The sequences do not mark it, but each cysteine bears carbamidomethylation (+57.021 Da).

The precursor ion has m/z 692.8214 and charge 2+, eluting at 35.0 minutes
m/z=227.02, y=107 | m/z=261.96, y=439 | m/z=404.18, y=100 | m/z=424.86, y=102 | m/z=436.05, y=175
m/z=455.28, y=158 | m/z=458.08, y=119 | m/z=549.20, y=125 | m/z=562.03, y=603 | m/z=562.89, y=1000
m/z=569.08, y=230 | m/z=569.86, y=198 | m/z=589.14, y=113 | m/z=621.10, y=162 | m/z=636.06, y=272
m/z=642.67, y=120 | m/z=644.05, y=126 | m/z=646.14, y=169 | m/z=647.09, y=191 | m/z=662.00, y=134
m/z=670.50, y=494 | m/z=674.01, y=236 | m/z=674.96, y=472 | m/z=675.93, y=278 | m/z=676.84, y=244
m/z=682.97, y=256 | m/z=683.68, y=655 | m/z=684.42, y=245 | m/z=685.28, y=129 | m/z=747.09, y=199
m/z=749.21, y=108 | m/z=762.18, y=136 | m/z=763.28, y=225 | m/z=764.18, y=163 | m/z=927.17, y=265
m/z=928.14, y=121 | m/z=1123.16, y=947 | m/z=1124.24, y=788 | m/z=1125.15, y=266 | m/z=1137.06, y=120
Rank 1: TCPVYQSICTR
Confidence: high, 99%
Formula: C57H93N17O19S2; Calculated mass: 1383.6275 Da; Mass error: +0.5 ppm; Intensity explained: 30%; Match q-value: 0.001
Fragment assignments: b(2) at 261.96, y(3) at 436.05, b(4) at 458.08, y(4) at 549.20, y(9)^2 at 562.03, b(5) at 621.10, y(5) at 636.06, y(10)^2 at 642.67, prec-18^2 at 683.68, b(6) at 749.21, y(6) at 764.18, y(7) at 927.17, y(7) 13C at 928.14

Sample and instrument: The digestion used trypsin. These are CID spectra. Fragments were measured at unit resolution, so match them within 0.5 m/z.